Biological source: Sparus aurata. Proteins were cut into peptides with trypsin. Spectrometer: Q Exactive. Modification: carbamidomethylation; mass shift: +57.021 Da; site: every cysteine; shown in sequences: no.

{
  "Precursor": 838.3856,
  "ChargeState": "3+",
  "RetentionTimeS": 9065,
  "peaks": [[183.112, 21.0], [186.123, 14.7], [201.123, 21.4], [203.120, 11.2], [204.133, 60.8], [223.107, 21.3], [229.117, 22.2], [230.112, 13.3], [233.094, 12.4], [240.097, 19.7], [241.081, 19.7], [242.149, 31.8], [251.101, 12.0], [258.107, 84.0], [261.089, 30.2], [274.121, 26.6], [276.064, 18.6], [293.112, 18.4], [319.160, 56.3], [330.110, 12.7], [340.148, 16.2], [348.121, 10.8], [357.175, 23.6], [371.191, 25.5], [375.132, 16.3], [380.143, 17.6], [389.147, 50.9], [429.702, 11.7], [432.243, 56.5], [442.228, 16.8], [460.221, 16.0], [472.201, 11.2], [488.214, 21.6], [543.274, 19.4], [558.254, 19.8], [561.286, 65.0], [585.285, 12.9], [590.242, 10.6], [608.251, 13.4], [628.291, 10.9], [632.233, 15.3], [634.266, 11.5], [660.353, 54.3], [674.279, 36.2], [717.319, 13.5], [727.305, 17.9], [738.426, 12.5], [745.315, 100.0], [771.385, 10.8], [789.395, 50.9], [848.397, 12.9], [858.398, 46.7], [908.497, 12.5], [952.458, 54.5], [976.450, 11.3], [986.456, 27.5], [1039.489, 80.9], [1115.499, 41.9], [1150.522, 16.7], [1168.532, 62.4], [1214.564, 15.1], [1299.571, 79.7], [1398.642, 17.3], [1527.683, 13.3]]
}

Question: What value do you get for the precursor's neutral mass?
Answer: From (m/z − 1.00728) × 3 we get 2512.135 Da.

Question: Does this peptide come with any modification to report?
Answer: None.

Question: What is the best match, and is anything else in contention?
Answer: LCDVGEAIQEVMESYEVELDGK
Estimated probability: 0.99

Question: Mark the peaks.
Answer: 745.315 [b7]; 258.107 [int QE]; 1039.489 [y9]; 1299.571 [y11]; 561.286 [y5]; 1168.532 [y10]; 204.133 [y2]; 432.243 [y4]; 319.160 [y3]; 952.458 [y8]; 660.353 [y6]; 789.395 [y7]; 389.147 [b3]; 858.398 [b8]; 1115.499 [b10]; 674.279 [b6]; 242.149 [int IQ]; 261.089 [int ME]; 986.456 [b9]; 274.121 [b2]; 371.191 [int IQE]; 357.175 [int QEV]; 229.117 [int EV]; 488.214 [b4]; 201.123 [int EV-CO]; 223.107 [int SY-CO]; 240.097 [int QE-H2O]; 543.274 [y5-H2O]; 276.064 [int CD]; 293.112 [int YE]; 727.305 [b7-H2O]; 380.143 [int ESY]; 1398.642 [y12]; 442.228 [int EAIQ]; 1150.522 [y10-H2O]; 375.132 [int CDV]; 460.221 [a4]; 1214.564 [b11]; 186.123 [y2-H2O]; 717.319 [a7]; 1527.683 [y13]; 230.112 [int QE-CO]; 330.110 [int MES-H2O]; 233.094 [int ME-CO]; 251.101 [int SY]; 976.450 [y17-NH3^2]; 771.385 [y7-H2O]; 348.121 [int MES]

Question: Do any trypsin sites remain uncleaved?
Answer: Missed sites: 0.

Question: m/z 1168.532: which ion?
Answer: The peak at m/z 1168.532 comes from y10, that is, the last 10 residues (ESYEVELDGK), charge 1+.